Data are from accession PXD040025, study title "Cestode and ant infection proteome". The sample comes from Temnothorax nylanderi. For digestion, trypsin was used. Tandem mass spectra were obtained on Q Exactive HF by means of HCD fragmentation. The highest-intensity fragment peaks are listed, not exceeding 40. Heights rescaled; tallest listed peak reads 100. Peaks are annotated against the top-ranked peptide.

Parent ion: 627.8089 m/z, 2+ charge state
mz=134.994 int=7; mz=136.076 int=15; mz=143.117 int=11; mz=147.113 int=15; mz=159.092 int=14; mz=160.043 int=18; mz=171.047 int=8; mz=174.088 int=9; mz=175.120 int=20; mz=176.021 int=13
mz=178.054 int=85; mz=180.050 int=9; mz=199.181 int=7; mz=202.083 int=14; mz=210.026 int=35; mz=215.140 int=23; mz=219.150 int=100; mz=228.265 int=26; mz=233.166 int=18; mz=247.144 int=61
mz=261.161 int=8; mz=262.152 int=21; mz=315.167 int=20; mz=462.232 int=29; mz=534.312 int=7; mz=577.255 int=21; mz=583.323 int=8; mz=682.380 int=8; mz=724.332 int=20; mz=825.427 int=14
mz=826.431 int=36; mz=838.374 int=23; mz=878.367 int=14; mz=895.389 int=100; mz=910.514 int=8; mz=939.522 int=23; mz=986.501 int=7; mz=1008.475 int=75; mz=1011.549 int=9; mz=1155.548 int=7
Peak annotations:
175.120 → y1
262.152 → y2
462.232 → y4
577.255 → y5
724.332 → y6
838.374 → y7
895.389 → y8
1008.475 → y9
1155.548 → y10
247.144 → b2
878.367 → y8-NH3
219.150 → a2
233.166 → internal-FL-CO
261.161 → internal-FL
Shortlist:
- VFLGNFDAESR 0.99
Mods: none | Formula: C56H83N15O18 | Theoretical neutral mass: 1253.6041 Da | Intensity explained: 54% | Bonds covered: 9 of 10 | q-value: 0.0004 | Observed mass: 1253.603 Da